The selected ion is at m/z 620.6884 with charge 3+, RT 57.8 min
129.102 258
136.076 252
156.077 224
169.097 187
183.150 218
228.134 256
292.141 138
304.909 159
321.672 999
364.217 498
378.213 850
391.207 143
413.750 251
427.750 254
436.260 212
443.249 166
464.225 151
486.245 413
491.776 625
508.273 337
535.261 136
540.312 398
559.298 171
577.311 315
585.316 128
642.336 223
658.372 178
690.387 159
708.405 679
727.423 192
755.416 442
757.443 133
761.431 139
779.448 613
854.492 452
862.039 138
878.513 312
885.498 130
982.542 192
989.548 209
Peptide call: PPPGHVGLVQVAPAHGTLL [confident]
Chemical formula: C86H138N24O22; Precursor mass error: +0.9 ppm; Intensity explained: 71%; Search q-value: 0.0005; Protein: Uncharacterized protein (HERILL_LOCUS4052, A0A7R8YPN0); Position in protein: 18-36; Protein's organism: Hermetia illucens; Neutral mass: 1859.043 Da; Residues whose order the peaks leave open: P1-H5, P13-A14, H15-L19
Peak assignments:
- 169.10: int(AP)
- 228.13: int(VQ)
- 292.14: int(PGH)
- 321.67: b7 2+
- 378.21: b8 2+
- 391.21: int(PGHV)
- 427.75: b9 2+
- 464.23: int(PAHGT)
- 486.25: b5
- 491.78: b10 2+
- 540.31: y5
- 577.31: int(PAHGTL)
- 585.32: b6
- 642.34: b7
- 690.39: y7-H2O
- 708.41: y7
- 727.42: a8
- 755.42: b8
- 761.43: y8-H2O
- 779.45: y8
- 854.49: b9
- 878.51: y9
- 982.54: b10
- 989.55: y10-NH3

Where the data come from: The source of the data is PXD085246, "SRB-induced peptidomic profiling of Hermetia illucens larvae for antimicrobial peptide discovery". The sample is from Hermetia illucens. The sample: material: whole larvae; time: fifth-instar larvae, 24 h after challenge; treatment: untreated control; extract: 8 M urea lysate, ultrafiltration filtrate (peptides). Prep note: protease digestion skipped. MS2 spectra: HCD, acquired on Q Exactive HF-X.